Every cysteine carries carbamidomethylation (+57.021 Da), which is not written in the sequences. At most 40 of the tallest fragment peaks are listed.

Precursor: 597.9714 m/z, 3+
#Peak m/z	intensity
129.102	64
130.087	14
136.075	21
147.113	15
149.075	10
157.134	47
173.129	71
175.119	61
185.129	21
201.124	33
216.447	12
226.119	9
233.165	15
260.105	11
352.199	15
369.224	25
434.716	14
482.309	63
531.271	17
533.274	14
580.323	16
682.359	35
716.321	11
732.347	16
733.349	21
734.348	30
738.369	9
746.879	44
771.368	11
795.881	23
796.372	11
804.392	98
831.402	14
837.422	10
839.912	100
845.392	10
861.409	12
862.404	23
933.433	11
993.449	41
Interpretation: LADELRQEQENYKR
Chance of being right: 99%
Chemical formula: C75H122N24O27; Calculated monoisotopic mass: 1790.8911 Da; Cleavages seen: 7 of 13; Taxon: Echinococcus multilocularis; Neutral mass: 1790.892 Da
Peak annotations: 839.912: y13++ | 804.392: y12++ | 175.119: y1 | 157.134: a2 | 746.879: y11++ | 682.359: y10++ | 795.881: y12-NH3++ | 136.075: imm(Y) | 185.129: b2 | 580.323: y4 | 831.402: y13-NH3++ | 533.274: b9-H2O++ | 837.422: y6 | 738.369: y11-NH3++

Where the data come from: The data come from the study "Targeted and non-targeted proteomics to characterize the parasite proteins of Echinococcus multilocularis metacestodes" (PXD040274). The sample material stems from Echinococcus multilocularis. Sample details: material: metacestode vesicle tissue; method: nanoLC C18, Q Exactive, data-dependent label-free. Digest: trypsin. The method of fragmentation was HCD.